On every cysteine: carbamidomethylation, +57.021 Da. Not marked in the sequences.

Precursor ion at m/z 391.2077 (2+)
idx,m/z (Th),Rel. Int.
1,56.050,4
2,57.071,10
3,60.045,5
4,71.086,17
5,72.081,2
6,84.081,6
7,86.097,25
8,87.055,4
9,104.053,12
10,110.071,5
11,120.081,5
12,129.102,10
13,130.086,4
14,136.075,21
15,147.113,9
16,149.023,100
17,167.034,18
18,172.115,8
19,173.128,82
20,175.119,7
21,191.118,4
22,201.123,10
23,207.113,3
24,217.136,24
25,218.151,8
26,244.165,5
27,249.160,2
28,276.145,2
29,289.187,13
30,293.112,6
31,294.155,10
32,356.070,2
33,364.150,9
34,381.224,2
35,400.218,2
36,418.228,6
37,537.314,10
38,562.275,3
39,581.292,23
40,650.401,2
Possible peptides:
#1 SLYEAAK (confidence 0.99)
Modifications: none
Formula: C35H56N8O12
Precursor error: -1.2 ppm
Explained intensity: 48%
Taxon: Pseudomonas aeruginosa
Measured neutral mass: 780.401 Da
Order not fixed by the main ion series: S1-L2
Ions assigned:
60.045  a1
84.081  imm K-NH3
86.097  imm L/I
129.102  y1-H2O
130.086  y1-NH3
136.075  imm Y
147.113  y1
173.128  a2
201.123  b2
218.151  y2
289.187  y3
293.112  YE internal
364.150  YEA internal
400.218  y4-H2O
418.228  y4
581.292  y5

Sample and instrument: Source species: Pseudomonas aeruginosa PAO1. Sample conditions: strain: PAO1; material: cell lysate; medium: iron-starvation medium. The peptides result from digestion with trypsin. Instrument used: Q Exactive.